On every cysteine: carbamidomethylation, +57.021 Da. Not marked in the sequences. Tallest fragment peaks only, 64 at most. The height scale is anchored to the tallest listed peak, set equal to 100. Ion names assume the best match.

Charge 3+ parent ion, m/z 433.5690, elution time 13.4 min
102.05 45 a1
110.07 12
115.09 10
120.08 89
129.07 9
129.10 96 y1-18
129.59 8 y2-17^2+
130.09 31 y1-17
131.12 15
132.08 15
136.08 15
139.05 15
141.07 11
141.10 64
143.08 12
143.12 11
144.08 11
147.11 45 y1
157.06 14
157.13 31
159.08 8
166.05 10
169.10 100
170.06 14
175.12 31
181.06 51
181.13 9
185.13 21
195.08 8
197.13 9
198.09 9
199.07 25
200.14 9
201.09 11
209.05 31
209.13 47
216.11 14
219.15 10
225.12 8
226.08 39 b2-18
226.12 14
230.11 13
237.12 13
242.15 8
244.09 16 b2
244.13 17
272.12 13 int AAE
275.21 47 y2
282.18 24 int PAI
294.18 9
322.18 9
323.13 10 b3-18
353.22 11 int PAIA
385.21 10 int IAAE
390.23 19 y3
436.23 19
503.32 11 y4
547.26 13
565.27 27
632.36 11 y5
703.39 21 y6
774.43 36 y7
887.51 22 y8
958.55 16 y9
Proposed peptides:
* ENPAIAAELDKK	99%
Modifications: none
Chemical formula: C56H95N15O20
Monoisotopic mass: 1297.6878 Da
Matched intensity: 37%
Bonds covered: 10 of 11
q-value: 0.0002
Precursor neutral mass: 1297.685 Da
Residues the ladder does not order: E1-N2

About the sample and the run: The protein sample was treated with trypsin for digestion. Peptides were fragmented with HCD and the spectra were recorded on Q Exactive HF.